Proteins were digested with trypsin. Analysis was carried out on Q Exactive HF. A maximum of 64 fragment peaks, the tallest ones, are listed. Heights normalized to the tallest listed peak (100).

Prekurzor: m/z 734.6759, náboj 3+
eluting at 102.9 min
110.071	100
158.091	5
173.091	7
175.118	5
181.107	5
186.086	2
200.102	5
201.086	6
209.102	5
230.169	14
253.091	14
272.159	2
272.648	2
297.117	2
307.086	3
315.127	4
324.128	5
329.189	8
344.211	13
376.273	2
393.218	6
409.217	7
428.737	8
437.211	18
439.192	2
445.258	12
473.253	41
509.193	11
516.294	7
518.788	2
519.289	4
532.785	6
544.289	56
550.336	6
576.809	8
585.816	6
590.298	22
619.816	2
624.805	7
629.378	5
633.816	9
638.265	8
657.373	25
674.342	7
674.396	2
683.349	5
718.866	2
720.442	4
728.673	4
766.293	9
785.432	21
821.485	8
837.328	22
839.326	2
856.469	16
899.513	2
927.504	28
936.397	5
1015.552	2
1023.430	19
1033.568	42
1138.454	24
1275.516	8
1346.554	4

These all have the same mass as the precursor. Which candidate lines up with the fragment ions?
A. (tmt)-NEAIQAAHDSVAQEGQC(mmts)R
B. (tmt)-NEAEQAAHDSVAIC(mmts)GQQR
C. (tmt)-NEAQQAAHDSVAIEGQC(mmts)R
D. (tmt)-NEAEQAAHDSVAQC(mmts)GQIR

A; (tmt)-NEAIQAAHDSVAQEGQC(mmts)R.

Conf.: confident
Fragment assignments: y1 175.118, y4 509.193, y6 766.293, y7 837.328, y8 936.397, y9 1023.430, y10 1138.454, y11 1275.516, y11²⁺ 638.265, y12 1346.554, b1 344.211, b2 473.253, b3 544.289, b4 657.373, b5 785.432, b6 856.469, b7 927.504, b8²⁺ 532.785, b9²⁺ 590.298, b10²⁺ 633.816, b11²⁺ 683.349, b12²⁺ 718.866, y1-NH3 158.091, y2-NH3 307.086, b10-H2O²⁺ 624.805, b11-H2O²⁺ 674.342, a2 445.258, a3 516.294, a4 629.378, a7 899.513, precursor-H2O³⁺ 728.673, internal EA-CO 173.091, internal AH-CO 181.107, internal GQ 186.086, internal QA 200.102, internal EA 201.086, internal AH 209.102, internal HD 253.091, internal QEG-H2O 297.117, internal QEG 315.127, internal AHD 324.128, internal HDSV 439.192, imm H 110.071, whole tag 230.169